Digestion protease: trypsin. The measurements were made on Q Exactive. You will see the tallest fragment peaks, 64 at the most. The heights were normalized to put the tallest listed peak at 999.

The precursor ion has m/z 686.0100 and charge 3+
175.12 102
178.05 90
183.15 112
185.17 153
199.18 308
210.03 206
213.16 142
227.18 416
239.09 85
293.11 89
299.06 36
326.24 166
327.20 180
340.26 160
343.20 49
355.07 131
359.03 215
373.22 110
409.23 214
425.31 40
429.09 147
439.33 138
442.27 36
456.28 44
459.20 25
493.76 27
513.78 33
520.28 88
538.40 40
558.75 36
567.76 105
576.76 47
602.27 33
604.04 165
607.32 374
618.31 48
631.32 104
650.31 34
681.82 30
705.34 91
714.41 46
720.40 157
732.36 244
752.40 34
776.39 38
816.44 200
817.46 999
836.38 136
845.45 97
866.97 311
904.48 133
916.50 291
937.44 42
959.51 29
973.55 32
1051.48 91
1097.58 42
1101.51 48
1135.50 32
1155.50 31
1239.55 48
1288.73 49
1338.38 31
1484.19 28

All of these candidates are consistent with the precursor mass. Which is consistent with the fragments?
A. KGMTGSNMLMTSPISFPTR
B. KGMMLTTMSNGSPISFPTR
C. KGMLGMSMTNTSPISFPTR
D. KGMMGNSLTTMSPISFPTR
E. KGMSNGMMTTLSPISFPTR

The answer is KGMLGMSMTNTSPISFPTR, option C. b and y ions matched to peaks: 11 for A, 10 for B, 15 for C, 11 for D and 10 for E.

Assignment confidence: firm
Peak assignments:
175.12: y1
373.22: y3
409.23: y7²⁺
520.28: y4
567.76: b11-H2O²⁺
576.76: b11²⁺
607.32: y5
618.31: b6
705.34: b7
720.40: y6
817.46: y7
836.38: b8
904.48: y8
937.44: b9
1051.48: b10
1135.50: b11-NH3
1239.55: b12